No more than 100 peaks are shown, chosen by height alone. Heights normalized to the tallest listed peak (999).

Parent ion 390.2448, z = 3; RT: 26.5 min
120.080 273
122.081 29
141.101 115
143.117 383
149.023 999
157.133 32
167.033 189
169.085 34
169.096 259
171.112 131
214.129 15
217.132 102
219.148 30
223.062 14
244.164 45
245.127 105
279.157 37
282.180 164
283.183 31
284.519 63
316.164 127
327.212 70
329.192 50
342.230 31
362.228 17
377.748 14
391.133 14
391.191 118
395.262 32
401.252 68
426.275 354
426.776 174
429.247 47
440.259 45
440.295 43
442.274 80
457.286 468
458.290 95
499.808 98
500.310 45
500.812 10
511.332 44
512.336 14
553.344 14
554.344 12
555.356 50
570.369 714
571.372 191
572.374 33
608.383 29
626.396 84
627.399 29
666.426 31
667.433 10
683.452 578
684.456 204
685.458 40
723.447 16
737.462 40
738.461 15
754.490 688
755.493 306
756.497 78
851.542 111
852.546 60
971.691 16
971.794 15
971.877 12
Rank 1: AVFPAIIGRPK (almost certain)
Modifications: none | Formula: C56H93N15O12 | Monoisotopic mass: 1167.7128 Da | Matched intensity: 76% | Organism: Spironucleus salmonicida | Precursor neutral mass: 1167.713 Da | Order taken from the database: A1-V2, G8-R9, P10-K11
What each peak is: y2 +PK 244.164, y4 +GR 457.286, y5 +I 570.369, y6 +I 683.452, y6^2 342.230, y7 +A 754.490, y7^2 377.748, y8 +P 851.542, y8^2 426.275, y8^3 284.519, y9^2 +F 499.808, b2 +AV 171.112, y4-NH3 440.259, y5-NH3 553.344, y6-NH3 666.426, y7-NH3 737.462, a2 143.117, int PA-CO 141.101, int PA 169.096, int GR 214.129, int FP-CO 217.132, int FP 245.127, int PAI 282.180, int FPA 316.164, int IGR 327.212, int PAII 395.262, int FPAI 429.247, int IIGR 440.295, int PAIIGR 608.383, imm. F 120.080, int PAI+i 283.183, y8^2+i 426.776, y4+i 458.290, y9^2+i 500.310, y9^2+2i 500.812, y5+i 571.372, y5+2i 572.374, y6-NH3+i 667.433, y6+i 684.456, y6+2i 685.458, y7-NH3+i 738.461, y7+i 755.493, y7+2i 756.497, y8+i 852.546

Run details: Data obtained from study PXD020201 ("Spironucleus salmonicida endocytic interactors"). This sample is of Spironucleus salmonicida origin. Native anti-HA co-immunoprecipitation from wild-type and HA-CHC transgenic S. salmonicida trophozoites without cross-linking; SDS-PAGE, Instant blue staining, in-gel trypsin digestion; label-free LC-MS/MS on Orbitrap Fusion Lumos; Scaffold spectral-count filtering. Recorded for this sample: extract: native anti-HA co-immunoprecipitation eluate. For digestion, trypsin was used. The data come from Orbitrap Fusion Lumos.